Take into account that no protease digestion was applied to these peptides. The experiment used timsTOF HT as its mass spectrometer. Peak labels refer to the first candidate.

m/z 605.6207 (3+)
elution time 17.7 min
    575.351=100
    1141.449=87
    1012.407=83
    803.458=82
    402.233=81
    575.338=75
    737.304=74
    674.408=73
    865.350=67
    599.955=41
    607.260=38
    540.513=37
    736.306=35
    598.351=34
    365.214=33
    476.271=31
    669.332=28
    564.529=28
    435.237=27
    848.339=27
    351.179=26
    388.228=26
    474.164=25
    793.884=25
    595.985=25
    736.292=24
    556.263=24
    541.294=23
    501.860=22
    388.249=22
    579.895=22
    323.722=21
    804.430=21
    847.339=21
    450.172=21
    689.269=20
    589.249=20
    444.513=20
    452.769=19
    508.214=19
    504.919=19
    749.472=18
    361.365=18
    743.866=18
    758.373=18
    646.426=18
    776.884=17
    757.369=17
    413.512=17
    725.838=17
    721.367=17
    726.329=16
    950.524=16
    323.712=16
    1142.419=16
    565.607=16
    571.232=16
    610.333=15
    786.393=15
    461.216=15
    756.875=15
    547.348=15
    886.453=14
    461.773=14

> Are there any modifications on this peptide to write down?
No, nothing to report.

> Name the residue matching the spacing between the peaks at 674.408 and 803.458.
A gap of 129.050 fits glutamate (E), residue mass 129.043.

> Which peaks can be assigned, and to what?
{"y5": 607.260, "y6": 736.306, "y7": 865.350, "y8": 1012.407, "y9": 1141.449, "y9^2": 571.232, "y12^2": 725.838, "b5": 575.338, "b6": 674.408, "b7": 803.458, "b7^2": 402.233, "b8": 950.524, "b11^2": 669.332, "y5-H2O": 589.249, "y7-H2O": 847.339, "a5": 547.348, "precursor-NH3^3": 599.955}

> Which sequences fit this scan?
RHAPLVEFEEEESDK
Confidence in the match: 99%

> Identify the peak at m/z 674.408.
m/z 674.408 = b6; the first 6 residues (RHAPLV), charge 1+.

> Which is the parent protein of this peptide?
Methylcrotonoyl-CoA carboxylase subunit alpha, mitochondrial (Mccc1, Q99MR8), residues 703 to 717.

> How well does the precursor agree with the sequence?
Calc. m/z 605.6234, error -4.4 ppm.

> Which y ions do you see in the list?
y5, y6, y7, y8, y9 and y12.